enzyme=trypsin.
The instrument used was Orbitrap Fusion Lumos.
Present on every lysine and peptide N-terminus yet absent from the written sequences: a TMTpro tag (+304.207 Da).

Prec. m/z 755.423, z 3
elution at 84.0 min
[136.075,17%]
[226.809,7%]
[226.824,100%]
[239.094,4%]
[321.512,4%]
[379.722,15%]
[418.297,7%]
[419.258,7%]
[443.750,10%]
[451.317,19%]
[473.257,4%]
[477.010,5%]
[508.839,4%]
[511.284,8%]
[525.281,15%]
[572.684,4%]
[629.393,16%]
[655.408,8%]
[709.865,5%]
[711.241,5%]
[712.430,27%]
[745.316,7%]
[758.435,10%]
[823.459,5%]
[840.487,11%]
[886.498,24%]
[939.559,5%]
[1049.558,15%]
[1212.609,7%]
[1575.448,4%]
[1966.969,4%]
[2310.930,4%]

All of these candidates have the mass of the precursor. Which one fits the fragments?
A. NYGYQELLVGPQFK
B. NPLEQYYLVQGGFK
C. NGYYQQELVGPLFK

Answer: B
In terms of matched b and y ions, the counts are 2 for A, 11 for B and 2 for C.

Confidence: confident, 99%
Fragment ions: 712.430: y4 | 886.498: b5 | 451.317: y1 | 136.075: imm(Y) | 629.393: b3 | 1049.558: b6 | 840.487: y5 | 758.435: b4 | 655.408: y3 | 419.258: b1 | 1212.609: b7 | 823.459: y5-17 | 939.559: y6